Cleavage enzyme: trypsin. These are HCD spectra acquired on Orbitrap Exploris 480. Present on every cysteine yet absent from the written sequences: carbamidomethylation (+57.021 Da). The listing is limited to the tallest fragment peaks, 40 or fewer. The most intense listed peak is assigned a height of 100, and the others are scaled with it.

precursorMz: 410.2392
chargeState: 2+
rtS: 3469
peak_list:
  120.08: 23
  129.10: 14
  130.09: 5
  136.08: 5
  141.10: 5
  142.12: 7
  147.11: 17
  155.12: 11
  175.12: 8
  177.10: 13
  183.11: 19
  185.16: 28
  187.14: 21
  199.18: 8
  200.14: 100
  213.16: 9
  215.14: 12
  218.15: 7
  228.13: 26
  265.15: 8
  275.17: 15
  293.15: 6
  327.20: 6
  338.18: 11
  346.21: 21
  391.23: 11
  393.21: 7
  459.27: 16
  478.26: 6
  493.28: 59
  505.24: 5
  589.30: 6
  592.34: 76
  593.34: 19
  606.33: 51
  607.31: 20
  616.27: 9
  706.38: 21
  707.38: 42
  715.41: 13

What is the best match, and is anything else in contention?
1. NLVFAGAK (prob. 99%)

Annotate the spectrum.
a2 200.14, y6 592.34, y5 493.28, internal-LV-CO 185.16, b2 228.13, imm F 120.08, y4 346.21, y1 147.11, y3 275.17, y1-H2O 129.10, internal-LV 213.16, y2 218.15, b3 327.20, y1-NH3 130.09

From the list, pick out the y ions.
y1, y2, y3, y4, y5 and y6.

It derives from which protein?
Membrane protein insertase YidC (yidC, Q1MM58, Rhizobium johnstonii), residues 323 to 330 (not unique: other genes encoding it, 1).

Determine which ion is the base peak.
m/z 200.14 is assigned as a2, that is, the first 2 residues (NL), charge 1+, minus CO.